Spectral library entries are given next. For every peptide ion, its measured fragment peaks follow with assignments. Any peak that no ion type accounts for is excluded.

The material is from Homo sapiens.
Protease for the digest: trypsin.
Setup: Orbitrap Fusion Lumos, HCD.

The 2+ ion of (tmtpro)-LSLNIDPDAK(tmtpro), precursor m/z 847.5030
305.2141 9 whole tag
390.3036 8 a1
418.2987 26 b1
451.3201 14 y1
487.3198 1 b2-H2O
505.3309 16 b2
522.3575 39 y2
590.4199 3 a3
600.4044 3 b3-H2O
618.4148 12 b3
637.3844 3 y3
704.4630 2 a4
716.4270 2 y4-H2O
732.4578 24 b4
734.4371 100 y4
817.5469 5 a5
838.4985 3 parent-H2O²⁺
838.9913 9 parent-NH3²⁺
845.5418 16 b5
849.4638 20 y5
942.5590 2 b6-H2O
943.5436 3 b6-NH3
960.5686 79 b6
962.5479 6 y6
1076.5900 9 y7
1172.6483 16 b8
1189.6752 4 y8
1243.6860 6 b9
1276.7076 10 y9
Reliability: near certain, 99%

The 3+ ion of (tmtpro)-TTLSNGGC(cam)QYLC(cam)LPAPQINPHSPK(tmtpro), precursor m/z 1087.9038
136.0755 15 imm. Y
226.1181 22 internal PQ
235.1184 16 internal PH
289.0961 15 internal C(cam)Q
339.2022 12 internal PQI
394.2081 10 internal PAPQ
406.2618 15 b1
435.2615 12 y5²⁺
451.3200 13 y1
453.2451 16 internal PQIN
507.3099 12 b2
548.3723 100 y2
620.3937 44 b3
635.4044 51 y3
661.3807 30 y9²⁺
661.8823 34 y9²⁺ iso1
707.4258 18 b4
745.4255 25 y11²⁺
772.4633 25 y4
821.4689 26 b5
851.5052 8 y5-H2O
869.5159 72 y5
935.5115 26 b7
983.5583 14 y6
1095.5425 26 b8
1223.6000 34 b9
1321.7542 36 y9
1322.7571 38 y9 iso1
1386.6642 20 b10
1387.6666 22 b10 iso1
1489.8440 43 y11
1490.8468 55 y11 iso1
1499.7493 20 b11
1500.7511 22 b11 iso1
1659.7770 17 b12
1660.7815 19 b12 iso1
1772.8613 11 b13
1773.8655 17 b13 iso1
Reliability: near certain, 99%

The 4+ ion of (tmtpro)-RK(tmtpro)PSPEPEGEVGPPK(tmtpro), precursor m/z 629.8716
155.0814 5 internal GP
274.6898 17 y2²⁺
305.2142 2 whole tag
323.2165 50 y3²⁺
351.7266 2 y4²⁺
435.2707 5 b6³⁺
451.3199 19 y1
510.6355 4 b8³⁺
529.6430 3 b9³⁺
548.3725 100 y2
572.6572 46 b10³⁺
598.3414 2 y9-H2O²⁺
605.6802 16 b11³⁺
624.6870 35 b12³⁺
643.8895 3 b6-NH3²⁺
645.4254 21 y3
652.4023 12 b6²⁺
657.0383 3 b13³⁺
702.4467 25 y4
765.4495 6 b8²⁺
793.9611 7 b9²⁺
801.5150 2 y5
849.4753 2 b10-H2O²⁺
849.9702 4 b10-NH3²⁺
858.4814 73 b10²⁺
908.0155 16 b11²⁺
927.5198 2 b12-H2O²⁺
936.5264 44 b12²⁺
1303.7954 2 b6
Reliability: near certain, 99%

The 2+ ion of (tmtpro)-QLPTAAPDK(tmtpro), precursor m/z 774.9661
270.1445 2 internal PTA
305.2142 11 whole tag
341.1818 5 internal PTAA
405.2782 11 a1
433.2734 91 b1
451.3205 39 y1
518.3624 18 a2
546.3577 83 b2
553.2618 2 internal PTAAPD
566.3475 4 y2
643.4114 2 b3
663.4003 100 y3
716.4632 2 a4
734.4377 30 y4
744.4580 13 b4
765.9616 5 parent-H2O²⁺
787.5005 5 a5
797.4846 4 b5-H2O
805.4747 14 y5
815.4956 27 b5
858.5371 4 a6
886.5323 47 b6
906.5222 6 y6
985.5635 4 y7-H2O
1003.5751 83 y7
1098.6129 13 b8
1116.6572 18 y8
Reliability: near certain, 99%